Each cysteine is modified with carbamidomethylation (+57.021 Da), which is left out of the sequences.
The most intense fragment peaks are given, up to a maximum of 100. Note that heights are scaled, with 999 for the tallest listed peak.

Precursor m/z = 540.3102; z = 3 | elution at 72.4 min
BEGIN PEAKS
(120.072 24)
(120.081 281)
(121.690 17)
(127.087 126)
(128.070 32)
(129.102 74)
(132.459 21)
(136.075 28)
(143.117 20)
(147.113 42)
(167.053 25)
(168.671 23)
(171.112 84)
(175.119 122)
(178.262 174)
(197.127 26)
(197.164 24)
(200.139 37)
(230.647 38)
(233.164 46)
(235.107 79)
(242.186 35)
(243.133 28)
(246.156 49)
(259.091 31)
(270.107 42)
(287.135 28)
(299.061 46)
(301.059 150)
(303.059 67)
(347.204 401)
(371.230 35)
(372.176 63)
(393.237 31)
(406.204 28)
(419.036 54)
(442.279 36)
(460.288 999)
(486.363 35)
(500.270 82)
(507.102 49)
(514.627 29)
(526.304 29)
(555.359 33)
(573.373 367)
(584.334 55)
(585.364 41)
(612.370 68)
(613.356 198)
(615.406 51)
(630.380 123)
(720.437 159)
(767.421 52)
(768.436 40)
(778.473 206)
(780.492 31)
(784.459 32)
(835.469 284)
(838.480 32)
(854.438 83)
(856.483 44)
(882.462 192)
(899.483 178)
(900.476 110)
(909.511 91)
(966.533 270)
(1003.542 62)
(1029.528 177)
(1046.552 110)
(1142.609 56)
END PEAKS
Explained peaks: {"175.12": "y1", "246.16": "y2", "347.20": "y3", "460.29": "y4", "230.65": "y4++", "573.37": "y5", "720.44": "y6", "835.47": "y7", "242.19": "b2", "371.23": "b3", "500.27": "b4", "613.36": "b5", "784.46": "b6", "899.48": "b7", "1046.55": "b8", "442.28": "y4-H2O", "555.36": "y5-H2O", "882.46": "b7-NH3", "1029.53": "b8-NH3", "1142.61": "b9-NH3", "585.36": "a5", "243.13": "int. IE", "259.09": "int. EE", "287.14": "int. K(carb)D", "372.18": "int. IEE", "120.08": "F immonium"}
Possible sequences:
- KIEEIK(carb)DFLLTAR, strong
Modifications: carbamylation on K6 | Precursor mass error: -0.1 ppm | Bond coverage: 11 of 12 | Protein: Large ribosomal subunit protein eL38 (Rpl38, Q9JJI8) | Location: 4-16 | Neutral mass: 1617.909 Da

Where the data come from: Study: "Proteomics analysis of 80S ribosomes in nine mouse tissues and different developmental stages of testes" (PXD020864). Source organism: Mus musculus. The sample: material: kidney; time: adult; extract: 80S ribosome (monosome) proteins. Proteolysis was carried out with trypsin. MS2 spectra: HCD, acquired on Orbitrap Fusion Lumos.